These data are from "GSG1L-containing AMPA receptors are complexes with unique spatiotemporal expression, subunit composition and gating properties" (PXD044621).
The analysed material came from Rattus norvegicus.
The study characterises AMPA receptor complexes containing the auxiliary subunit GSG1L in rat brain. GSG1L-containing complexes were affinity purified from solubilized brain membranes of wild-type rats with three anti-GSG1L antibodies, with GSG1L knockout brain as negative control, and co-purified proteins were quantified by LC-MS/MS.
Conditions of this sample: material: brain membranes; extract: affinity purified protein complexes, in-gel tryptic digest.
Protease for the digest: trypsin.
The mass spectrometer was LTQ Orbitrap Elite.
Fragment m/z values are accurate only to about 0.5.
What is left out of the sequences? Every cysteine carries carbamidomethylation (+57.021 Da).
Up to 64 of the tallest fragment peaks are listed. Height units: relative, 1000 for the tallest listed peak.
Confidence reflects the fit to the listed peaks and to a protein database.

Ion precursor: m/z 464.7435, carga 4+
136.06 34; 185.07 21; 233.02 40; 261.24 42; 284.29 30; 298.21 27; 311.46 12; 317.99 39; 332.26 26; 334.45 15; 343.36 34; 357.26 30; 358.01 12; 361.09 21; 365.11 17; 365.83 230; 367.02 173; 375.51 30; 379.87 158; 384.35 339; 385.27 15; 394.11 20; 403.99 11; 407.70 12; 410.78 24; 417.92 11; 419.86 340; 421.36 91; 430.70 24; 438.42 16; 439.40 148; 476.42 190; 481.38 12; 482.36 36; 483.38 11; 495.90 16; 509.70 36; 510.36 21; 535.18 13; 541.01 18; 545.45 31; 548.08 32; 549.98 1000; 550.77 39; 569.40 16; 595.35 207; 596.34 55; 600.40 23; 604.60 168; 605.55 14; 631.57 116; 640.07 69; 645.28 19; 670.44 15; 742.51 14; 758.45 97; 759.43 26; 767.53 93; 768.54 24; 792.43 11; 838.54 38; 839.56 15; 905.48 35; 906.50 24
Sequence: IHACLYFIAPTGHS(fo)LK (80%) / IHACLYFIAPT(fo)GHSLK (5%)
Measured neutral mass: 1854.945 Da
Assignments under the best match: 136.06 is Y immonium | 298.21 is b5++ | 357.26 is y3-H2O | 379.87 is b6++ | 384.35 is y7++ | 410.78 is y8-H2O++ | 419.86 is y8++ | 421.36 is y11+++ | 476.42 is y9++ | 482.36 is b4 | 483.38 is b4 13C | 545.45 is b9++ | 549.98 is y10++ | 595.35 is b5 | 596.34 is b5 13C | 631.57 is y11++ | 758.45 is b6 | 759.43 is b6 13C | 767.53 is y7 | 768.54 is y7 13C | 838.54 is y8 | 839.56 is y8 13C | 905.48 is b7 | 906.50 is b7 13C